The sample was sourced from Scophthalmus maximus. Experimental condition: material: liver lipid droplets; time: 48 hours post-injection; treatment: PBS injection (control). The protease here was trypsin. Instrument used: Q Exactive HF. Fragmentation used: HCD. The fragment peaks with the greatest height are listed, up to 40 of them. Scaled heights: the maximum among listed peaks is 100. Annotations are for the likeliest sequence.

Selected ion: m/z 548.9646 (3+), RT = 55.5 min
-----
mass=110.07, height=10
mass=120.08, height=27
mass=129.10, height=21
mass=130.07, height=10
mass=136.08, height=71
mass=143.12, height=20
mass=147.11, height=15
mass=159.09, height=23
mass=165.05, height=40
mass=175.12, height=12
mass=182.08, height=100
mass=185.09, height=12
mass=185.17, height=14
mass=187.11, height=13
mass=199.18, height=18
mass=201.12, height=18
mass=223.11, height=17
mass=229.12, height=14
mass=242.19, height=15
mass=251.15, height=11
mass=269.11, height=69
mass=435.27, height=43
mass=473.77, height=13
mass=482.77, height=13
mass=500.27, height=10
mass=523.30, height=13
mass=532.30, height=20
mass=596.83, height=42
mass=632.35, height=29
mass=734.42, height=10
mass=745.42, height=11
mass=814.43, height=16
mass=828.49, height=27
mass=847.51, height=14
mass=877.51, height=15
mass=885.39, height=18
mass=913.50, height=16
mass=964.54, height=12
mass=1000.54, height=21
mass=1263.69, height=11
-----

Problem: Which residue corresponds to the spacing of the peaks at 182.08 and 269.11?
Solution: A gap of 87.03 fits serine (S), residue mass 87.03.

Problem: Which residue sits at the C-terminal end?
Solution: Tyrosine (Y)

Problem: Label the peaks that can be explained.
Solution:
110.07	imm. H
136.08	imm. Y
159.09	imm. W
182.08	y1
187.11	internal SV
201.12	internal LS
229.12	internal VE
269.11	y2
473.77	b8-H2O^2
482.77	b8^2
523.30	b9-H2O^2
532.30	b9^2
596.83	b10^2
632.35	b11^2
877.51	b7
964.54	b8
1263.69	b11

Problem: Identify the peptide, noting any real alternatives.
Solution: KAHQLWLSVEALSY
Confidence in the match: 99%